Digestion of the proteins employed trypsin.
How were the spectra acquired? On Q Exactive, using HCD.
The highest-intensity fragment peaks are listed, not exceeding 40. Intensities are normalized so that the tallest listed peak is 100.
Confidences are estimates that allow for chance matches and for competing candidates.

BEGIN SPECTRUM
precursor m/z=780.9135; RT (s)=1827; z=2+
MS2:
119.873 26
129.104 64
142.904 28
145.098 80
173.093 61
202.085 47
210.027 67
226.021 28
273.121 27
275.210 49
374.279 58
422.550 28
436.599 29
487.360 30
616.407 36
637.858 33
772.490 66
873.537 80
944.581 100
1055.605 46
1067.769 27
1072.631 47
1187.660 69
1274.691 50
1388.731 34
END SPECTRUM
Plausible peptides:
1. TANSDQATGVEIVKK 99%
Modified residues: none | Elemental formula: C65H113N19O25 | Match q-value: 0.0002 | Neutral mass: 1559.812 Da | Order not fixed by the main ion series: T1-A2, G9-V10
Marked peaks:
275.210	y2
374.279	y3
487.360	y4
616.407	y5
772.490	y7
873.537	y8
944.581	y9
1072.631	y10
1187.660	y11
1274.691	y12
637.858	y12++
1388.731	y13
173.093	b2
129.104	y1-H2O
1055.605	y10-NH3
145.098	a2
273.121	int(ANS)